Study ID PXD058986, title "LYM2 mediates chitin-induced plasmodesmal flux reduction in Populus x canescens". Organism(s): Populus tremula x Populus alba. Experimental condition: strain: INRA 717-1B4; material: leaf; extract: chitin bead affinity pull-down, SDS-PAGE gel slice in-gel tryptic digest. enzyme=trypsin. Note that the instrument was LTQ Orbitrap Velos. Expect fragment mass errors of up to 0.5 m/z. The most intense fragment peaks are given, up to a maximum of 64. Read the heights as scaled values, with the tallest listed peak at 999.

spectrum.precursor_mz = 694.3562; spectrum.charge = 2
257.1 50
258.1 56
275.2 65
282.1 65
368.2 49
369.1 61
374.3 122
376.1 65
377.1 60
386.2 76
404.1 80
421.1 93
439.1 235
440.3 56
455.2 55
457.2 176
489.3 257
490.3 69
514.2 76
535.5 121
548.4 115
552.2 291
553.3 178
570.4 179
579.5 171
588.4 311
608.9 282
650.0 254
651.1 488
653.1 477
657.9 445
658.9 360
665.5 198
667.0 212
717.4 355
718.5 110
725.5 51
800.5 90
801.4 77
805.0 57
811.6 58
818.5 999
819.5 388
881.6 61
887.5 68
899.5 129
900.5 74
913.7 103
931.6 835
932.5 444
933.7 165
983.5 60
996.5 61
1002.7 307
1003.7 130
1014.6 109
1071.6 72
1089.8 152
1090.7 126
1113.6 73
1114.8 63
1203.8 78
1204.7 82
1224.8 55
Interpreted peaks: 275.2 y2 | 374.3 y3 | 489.3 y4 | 588.4 y5 | 717.4 y6 | 818.5 y7 | 931.6 y8 | 1002.7 y9 | 1089.8 y10 | 1203.8 y11 | 651.1 y12^2 | 386.2 b4 | 457.2 b5 | 570.4 b6 | 899.5 b9 | 1014.6 b10 | 1113.6 b11 | 257.1 y2-18 | 258.1 y2-17 | 1071.6 y10-18 | 282.1 b3-17 | 368.2 b4-18 | 369.1 b4-17 | 439.1 b5-18 | 552.2 b6-18 | 881.6 b9-18 | 996.5 b10-18 | 800.5 b8 or y7-18 | 490.3 y4 iso1 | 718.5 y6 iso1 | 819.5 y7 iso1 | 900.5 b9 iso1 | 932.5 y8 iso1 | 1003.7 y9 iso1 | 1090.7 y10 iso1 | 1114.8 b11 iso1
Top hit: SPNSALTEVDVQK (confidence 0.99)
Modifications: none; Theoretical neutral mass: 1386.6991 Da; Intensity explained: 64%; Bonds covered: 11 of 12; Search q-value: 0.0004; Neutral mass: 1386.698 Da; Stretches of unproven order: Q12-K13